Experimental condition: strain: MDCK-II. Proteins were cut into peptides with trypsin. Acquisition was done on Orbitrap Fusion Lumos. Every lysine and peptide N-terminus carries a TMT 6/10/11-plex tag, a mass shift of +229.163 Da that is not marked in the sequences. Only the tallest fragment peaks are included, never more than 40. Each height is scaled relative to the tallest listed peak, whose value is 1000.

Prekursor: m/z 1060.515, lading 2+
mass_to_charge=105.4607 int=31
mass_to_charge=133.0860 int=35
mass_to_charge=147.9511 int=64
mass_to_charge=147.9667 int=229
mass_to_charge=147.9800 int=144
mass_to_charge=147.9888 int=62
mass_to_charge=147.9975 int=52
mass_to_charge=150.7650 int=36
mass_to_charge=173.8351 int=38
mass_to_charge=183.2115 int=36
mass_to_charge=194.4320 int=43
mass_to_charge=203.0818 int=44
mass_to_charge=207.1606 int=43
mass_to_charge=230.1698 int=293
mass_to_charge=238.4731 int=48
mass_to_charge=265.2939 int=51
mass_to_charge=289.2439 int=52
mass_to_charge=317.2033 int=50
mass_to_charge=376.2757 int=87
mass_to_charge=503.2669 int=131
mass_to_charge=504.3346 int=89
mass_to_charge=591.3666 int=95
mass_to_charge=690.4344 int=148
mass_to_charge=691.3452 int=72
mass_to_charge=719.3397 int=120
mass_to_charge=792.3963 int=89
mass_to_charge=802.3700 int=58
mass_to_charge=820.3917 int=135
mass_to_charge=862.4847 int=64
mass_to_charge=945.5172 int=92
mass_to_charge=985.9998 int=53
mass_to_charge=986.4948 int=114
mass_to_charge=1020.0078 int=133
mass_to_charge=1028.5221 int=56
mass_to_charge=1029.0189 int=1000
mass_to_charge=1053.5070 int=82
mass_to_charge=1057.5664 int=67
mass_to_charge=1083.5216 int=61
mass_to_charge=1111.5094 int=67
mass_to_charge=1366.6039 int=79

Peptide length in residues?
15 residues in total.

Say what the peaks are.
m/z 376.2757: y1
m/z 504.3346: y2
m/z 591.3666: y3
m/z 690.4344: y4
m/z 862.4847: y6
m/z 317.2033: b1
m/z 503.2669: b3
m/z 719.3397: b5
m/z 820.3917: b6
m/z 1111.5094: b8
m/z 945.5172: y7-64
m/z 1366.6039: b11-64
m/z 691.3452: a5
m/z 792.3963: a6
m/z 1083.5216: a8
m/z 1028.5221: precursor-64^2+
m/z 230.1698: cleaved tag

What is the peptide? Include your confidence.
SGESETYQM(ox)GDVSQK
Chance of being right: 0.99